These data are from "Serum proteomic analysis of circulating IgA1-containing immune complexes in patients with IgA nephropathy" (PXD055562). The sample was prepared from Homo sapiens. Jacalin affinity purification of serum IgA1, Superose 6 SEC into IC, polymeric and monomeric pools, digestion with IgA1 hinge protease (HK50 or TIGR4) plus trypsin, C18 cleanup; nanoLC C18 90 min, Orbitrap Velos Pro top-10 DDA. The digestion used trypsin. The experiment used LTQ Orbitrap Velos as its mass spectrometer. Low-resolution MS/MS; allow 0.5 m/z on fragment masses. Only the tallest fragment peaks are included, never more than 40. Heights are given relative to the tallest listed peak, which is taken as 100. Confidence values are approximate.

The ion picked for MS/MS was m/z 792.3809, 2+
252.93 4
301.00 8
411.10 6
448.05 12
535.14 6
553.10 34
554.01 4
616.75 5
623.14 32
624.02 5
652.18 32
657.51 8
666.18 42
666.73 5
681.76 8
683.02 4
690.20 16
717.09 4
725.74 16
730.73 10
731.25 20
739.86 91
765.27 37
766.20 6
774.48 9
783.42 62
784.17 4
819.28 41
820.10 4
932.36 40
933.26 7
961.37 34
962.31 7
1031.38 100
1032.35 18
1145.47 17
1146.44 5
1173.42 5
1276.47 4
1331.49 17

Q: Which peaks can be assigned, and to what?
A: 252.93 [y2], 411.10 [b4], 535.14 [y5-H2O], 553.10 [y5], 554.01 [y5 isotope], 623.14 [b6], 624.02 [b6 isotope], 652.18 [y6], 666.18 [b13++], 730.73 [b14-H2O++], 739.86 [b14++], 765.27 [y7], 766.20 [y7 isotope], 783.42 [precursor-H2O++], 819.28 [b8], 820.10 [b8 isotope], 932.36 [b9], 933.26 [b9 isotope], 961.37 [y9], 962.31 [y9 isotope], 1031.38 [b10], 1032.35 [b10 isotope], 1145.47 [b11], 1146.44 [b11 isotope], 1173.42 [y11], 1276.47 [y12], 1331.49 [b13]

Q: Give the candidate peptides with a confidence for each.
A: LGHCPDPVLVNGEFS (prob. 0.99)